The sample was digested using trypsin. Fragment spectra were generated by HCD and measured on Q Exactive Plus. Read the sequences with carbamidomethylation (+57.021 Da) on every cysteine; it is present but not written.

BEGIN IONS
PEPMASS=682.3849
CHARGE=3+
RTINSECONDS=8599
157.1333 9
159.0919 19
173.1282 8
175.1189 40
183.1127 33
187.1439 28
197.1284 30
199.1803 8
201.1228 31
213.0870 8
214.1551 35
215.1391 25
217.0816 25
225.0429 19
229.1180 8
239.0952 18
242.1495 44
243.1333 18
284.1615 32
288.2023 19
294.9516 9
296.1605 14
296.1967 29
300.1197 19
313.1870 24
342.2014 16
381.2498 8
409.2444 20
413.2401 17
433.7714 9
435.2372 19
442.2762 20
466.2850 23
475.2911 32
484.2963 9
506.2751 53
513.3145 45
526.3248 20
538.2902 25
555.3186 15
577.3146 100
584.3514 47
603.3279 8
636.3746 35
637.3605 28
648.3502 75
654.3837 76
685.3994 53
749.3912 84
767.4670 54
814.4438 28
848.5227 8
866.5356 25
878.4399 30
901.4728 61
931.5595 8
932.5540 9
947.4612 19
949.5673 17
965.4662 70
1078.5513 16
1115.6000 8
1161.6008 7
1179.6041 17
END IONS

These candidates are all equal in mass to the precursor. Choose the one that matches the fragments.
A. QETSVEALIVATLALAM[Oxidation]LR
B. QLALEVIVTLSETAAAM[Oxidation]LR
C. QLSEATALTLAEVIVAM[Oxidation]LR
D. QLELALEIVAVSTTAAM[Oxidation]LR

B, that is, QLALEVIVTLSETAAAM[Oxidation]LR. Per candidate, the matched b and y ions number 4 for A, 17 for B, 7 for C and 7 for D.

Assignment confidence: firm, 99%
Fragment annotation: 577.31 = y(5) | 749.39 = y(7) | 654.38 = b(6) | 648.35 = y(6) | 965.47 = y(9) | 901.47 = y(9)-CH4SO | 767.47 = b(7) | 685.40 = y(7)-CH4SO | 506.28 = y(4) | 584.35 = y(6)-CH4SO | 513.31 = y(5)-CH4SO | 242.15 = b(2) | 175.12 = y(1) | 636.37 = b(6)-H2O | 214.16 = a(2) | 183.11 = int(VT-H2O) | 201.12 = int(VT) | 197.13 = int(TL-H2O) | 878.44 = y(8) | 814.44 = y(8)-CH4SO | 637.36 = b(6)-NH3 | 187.14 = int(TL-CO) | 866.54 = b(8) | 538.29 = b(5)-NH3 | 217.08 = int(SE) | 215.14 = int(TL) | 313.19 = b(3) | 442.28 = y(4)-CH4SO | 409.24 = b(4)-NH3 | 947.46 = y(9)-H2O | 435.24 = y(3) | 288.20 = y(2) | 243.13 = int(LE) | 1179.60 = y(11) | 949.57 = b(9)-H2O | 413.24 = int(ALEV) | 342.20 = int(LEV) | 1078.55 = y(10) | 555.32 = b(5) | 296.16 = b(3)-NH3 | 229.12 = int(EV) | 1115.60 = y(11)-CH4SO | 173.13 = int(VT-CO) | 848.52 = b(8)-H2O | 1161.60 = y(11)-H2O